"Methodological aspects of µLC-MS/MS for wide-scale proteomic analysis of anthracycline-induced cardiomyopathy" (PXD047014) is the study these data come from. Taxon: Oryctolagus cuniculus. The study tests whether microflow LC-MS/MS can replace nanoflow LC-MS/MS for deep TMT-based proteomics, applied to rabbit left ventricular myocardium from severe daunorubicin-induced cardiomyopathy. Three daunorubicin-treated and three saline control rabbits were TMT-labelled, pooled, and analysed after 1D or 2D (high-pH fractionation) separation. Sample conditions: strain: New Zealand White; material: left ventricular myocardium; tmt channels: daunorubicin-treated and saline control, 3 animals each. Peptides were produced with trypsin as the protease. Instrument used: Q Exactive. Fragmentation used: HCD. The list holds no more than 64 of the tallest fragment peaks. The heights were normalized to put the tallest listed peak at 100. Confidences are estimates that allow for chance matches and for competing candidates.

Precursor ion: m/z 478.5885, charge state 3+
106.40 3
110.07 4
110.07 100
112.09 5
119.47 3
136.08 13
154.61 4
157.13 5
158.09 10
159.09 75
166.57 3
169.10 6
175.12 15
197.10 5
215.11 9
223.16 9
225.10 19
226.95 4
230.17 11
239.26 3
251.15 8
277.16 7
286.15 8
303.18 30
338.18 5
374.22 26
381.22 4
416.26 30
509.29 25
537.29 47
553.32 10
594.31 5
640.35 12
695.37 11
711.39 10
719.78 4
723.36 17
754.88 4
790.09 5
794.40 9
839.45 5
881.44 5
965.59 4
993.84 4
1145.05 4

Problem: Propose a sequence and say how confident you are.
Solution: [+229.1629]-SGYWASHLAGR
How sure: very high, 99%

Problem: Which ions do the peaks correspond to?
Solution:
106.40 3 ?
110.07 4 ?
110.07 100 Imm-H
112.09 5 Imm-R-NH3
119.47 3 ?
136.08 13 Imm-Y
154.61 4 ?
157.13 5 ?
158.09 10 y1-NH3
159.09 75 Imm-W
166.57 3 ?
169.10 6 ?
175.12 15 y1
197.10 5 internal SH-CO
215.11 9 y2-NH3
223.16 9 internal HL-CO
225.10 19 internal SH
226.95 4 ?
230.17 11 cleaved tag
239.26 3 ?
251.15 8 internal HL
277.16 7 y5++
286.15 8 y3-NH3
303.18 30 y3
338.18 5 internal SHL
374.22 26 b2
381.22 4 ?
416.26 30 y4
509.29 25 a3
537.29 47 b3
553.32 10 y5
594.31 5 ?
640.35 12 y6
695.37 11 a4
711.39 10 y7
719.78 4 ?
723.36 17 b4
754.88 4 ?
790.09 5 ?
794.40 9 b5
839.45 5 ?
881.44 5 b6
965.59 4 ?
993.84 4 ?
1145.05 4 ?

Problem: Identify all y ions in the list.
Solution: y1, y3, y4, y5, y6 and y7.

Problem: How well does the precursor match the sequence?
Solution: Against the calculated m/z of 478.5878, the error is +1.6 ppm.